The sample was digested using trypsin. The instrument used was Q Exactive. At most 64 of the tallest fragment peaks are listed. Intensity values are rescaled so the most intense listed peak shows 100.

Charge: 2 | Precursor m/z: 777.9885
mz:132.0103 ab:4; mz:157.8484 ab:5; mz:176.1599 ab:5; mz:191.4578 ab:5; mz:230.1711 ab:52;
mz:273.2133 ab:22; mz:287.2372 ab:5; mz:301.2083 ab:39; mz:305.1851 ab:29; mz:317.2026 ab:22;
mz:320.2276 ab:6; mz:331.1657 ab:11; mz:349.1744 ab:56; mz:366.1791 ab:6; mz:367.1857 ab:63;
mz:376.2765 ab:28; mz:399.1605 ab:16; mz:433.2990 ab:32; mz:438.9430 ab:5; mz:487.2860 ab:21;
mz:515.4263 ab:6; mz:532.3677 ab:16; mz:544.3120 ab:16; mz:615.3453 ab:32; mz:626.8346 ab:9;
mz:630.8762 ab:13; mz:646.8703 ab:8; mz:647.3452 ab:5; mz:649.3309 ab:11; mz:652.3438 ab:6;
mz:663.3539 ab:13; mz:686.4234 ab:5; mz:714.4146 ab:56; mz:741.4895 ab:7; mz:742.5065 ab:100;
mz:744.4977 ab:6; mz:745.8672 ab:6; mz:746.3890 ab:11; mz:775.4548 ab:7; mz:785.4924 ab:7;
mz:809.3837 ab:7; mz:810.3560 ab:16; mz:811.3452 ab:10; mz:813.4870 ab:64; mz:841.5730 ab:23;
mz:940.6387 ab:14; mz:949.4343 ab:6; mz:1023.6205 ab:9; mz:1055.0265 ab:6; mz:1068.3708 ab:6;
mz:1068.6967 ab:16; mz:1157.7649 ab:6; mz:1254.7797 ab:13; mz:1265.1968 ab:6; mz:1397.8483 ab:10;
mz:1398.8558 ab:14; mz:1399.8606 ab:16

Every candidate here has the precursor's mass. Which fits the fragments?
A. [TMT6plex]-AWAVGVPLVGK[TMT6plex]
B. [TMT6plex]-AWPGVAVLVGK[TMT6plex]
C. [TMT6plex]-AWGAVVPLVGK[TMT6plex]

Candidate C. Matches among the b and y ions: 12 for A, 8 for B and 15 for C.

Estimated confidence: confident
Fragment assignments:
230.1711: tag ion
273.2133: a1+
301.2083: b1+
376.2765: y1+
433.2990: y2+
487.2860: b2+
532.3677: y3+
544.3120: b3+
615.3453: b4+
686.4234: a5+
714.4146: b5+
742.5065: y5+
785.4924: a6+
813.4870: b6+
841.5730: y6+
940.6387: y7+
1023.6205: b8+
1068.6967: y9+
1254.7797: y10+